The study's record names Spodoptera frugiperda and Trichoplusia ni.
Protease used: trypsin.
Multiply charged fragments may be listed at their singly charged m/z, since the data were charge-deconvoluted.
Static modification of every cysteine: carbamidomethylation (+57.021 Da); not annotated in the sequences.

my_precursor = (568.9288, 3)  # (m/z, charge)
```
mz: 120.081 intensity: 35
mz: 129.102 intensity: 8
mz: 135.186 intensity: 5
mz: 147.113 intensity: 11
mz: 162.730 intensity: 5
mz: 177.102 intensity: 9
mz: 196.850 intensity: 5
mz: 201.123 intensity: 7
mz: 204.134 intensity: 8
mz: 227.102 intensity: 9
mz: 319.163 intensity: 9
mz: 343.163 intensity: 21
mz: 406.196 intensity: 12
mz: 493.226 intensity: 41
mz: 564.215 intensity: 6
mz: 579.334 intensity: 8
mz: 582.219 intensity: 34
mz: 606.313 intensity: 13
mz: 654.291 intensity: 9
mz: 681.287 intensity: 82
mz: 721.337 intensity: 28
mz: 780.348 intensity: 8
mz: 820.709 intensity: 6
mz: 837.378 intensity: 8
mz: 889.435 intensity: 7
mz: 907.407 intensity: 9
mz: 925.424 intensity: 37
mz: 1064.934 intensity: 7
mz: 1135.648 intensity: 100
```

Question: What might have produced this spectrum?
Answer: VHDDDVVGFDISSN[Deamidated]GK, 0.98

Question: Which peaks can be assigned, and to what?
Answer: F immonium 120.081; y1-H2O+ 129.102; y1+ 147.113; int IS 201.123; y2+ 204.134; y3+ 319.163; y4+ 406.196; y5+ 493.226; b5-H2O+ 564.215; b5+ 582.219; y6+ 606.313; b6+ 681.287; y7+ 721.337; b7+ 780.348; b8+ 837.378; y9-H2O+ 907.407; y9+ 925.424

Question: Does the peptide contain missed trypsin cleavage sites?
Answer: The peptide contains none.

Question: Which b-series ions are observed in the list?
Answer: b5, b6, b7 and b8.